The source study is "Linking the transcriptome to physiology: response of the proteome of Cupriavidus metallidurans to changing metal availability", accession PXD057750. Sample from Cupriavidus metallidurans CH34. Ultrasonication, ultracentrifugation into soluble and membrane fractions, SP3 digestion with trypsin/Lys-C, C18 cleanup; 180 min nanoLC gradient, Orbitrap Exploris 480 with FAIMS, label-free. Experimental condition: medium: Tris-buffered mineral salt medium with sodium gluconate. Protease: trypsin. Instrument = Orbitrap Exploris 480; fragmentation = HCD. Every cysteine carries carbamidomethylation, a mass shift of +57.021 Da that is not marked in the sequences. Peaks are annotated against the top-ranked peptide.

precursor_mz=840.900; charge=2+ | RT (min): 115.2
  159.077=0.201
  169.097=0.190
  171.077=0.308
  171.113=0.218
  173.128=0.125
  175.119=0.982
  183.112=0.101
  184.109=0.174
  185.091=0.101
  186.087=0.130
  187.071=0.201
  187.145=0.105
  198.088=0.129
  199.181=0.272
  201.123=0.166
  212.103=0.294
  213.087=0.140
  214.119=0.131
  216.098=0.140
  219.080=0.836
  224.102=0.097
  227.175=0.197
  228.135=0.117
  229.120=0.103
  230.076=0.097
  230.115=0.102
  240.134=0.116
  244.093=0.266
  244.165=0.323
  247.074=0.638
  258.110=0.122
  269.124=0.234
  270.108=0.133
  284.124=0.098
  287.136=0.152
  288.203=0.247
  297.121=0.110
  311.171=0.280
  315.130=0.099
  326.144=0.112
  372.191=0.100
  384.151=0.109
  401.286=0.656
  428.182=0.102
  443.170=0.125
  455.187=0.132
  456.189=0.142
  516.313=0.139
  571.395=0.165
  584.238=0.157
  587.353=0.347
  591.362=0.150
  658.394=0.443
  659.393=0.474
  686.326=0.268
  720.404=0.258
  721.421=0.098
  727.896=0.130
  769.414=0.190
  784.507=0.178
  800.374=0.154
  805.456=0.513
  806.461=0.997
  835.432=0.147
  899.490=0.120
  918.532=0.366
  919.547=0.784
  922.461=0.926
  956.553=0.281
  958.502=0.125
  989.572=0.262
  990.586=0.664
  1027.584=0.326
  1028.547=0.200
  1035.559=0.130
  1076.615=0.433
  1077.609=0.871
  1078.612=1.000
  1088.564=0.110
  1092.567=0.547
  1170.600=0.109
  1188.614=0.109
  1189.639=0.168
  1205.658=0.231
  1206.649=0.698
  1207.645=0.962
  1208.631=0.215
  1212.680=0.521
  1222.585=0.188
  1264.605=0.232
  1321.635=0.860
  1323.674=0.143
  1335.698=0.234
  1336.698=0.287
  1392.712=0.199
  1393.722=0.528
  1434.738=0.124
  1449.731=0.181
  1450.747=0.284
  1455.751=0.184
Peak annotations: 175.119 is y1 +R | 288.203 is y2 +I | 591.362 is y5 +FGV | 720.404 is y6 +E | 835.432 is y7 +D | 922.461 is y8 +S | 1092.567 is y10 +GI | 1264.605 is y12 +GN[+0.9840] | 1321.635 is y13 +G | 247.074 is b2 +DM | 456.189 is b5-H2O | 219.080 is a2 | 228.135 is int. LGG | 230.076 is int. GGN[+0.9840]
Top candidate: DMLGGN[+0.9840]GISDEFGVIR (98%)
Chemical formula: C71H113N19O26S
Share of listed intensity explained: 22%
Protein: glutaryl-CoA dehydrogenase (ETF) (gcdH, Q1LJZ8)
Position in protein: 349-364
Measured neutral mass: 1679.785 Da
Order taken from the database: D1-M2, G5-N6, G7-I8, F12-V14